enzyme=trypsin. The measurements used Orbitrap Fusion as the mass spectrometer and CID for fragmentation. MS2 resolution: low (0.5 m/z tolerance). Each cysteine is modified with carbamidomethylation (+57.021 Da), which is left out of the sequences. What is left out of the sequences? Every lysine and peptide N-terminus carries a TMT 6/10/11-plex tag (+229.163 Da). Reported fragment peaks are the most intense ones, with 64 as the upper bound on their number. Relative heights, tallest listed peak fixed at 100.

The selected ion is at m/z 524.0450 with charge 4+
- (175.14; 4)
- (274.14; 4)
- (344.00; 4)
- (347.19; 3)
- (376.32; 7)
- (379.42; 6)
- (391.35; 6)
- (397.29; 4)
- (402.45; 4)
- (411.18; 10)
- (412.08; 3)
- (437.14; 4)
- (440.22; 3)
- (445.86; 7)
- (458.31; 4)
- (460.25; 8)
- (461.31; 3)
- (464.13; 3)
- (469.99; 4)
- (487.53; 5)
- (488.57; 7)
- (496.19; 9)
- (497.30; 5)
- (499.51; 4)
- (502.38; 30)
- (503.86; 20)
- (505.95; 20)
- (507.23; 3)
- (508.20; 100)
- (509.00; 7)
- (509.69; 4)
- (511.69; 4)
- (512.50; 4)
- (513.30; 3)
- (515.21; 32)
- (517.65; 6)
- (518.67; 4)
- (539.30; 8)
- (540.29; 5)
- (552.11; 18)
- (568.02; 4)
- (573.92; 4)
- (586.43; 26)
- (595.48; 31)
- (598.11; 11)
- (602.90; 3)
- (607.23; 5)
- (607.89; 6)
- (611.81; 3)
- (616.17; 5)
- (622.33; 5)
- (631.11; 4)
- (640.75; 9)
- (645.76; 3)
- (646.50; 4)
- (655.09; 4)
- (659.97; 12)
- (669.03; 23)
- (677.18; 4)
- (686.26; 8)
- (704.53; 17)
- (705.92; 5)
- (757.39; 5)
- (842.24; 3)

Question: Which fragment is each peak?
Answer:
175.14: y1+
274.14: y2+
411.18: y3+
412.08: y3+ iso1
496.19: y8++
502.38: b5++
539.30: y4+
552.11: b6++
586.43: b7-H2O++
595.48: b7++
659.97: b8-H2O++
669.03: b8++
686.26: y5+
704.53: b9++
757.39: y6+

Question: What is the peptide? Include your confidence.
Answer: SKESLVSFAM(+15.99)QHVR
ID confidence: 0.99
Not ruled out: nothing close

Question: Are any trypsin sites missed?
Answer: Number missed: 1, directly after K2.

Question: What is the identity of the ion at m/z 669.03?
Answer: Ion b8++ is the peak at m/z 669.03: the first 8 residues (SKESLVSF), charge 2+.

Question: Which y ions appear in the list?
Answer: y1, y2, y3, y4, y5, y6 and y8.

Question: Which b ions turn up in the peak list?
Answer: b5, b6, b7, b8 and b9.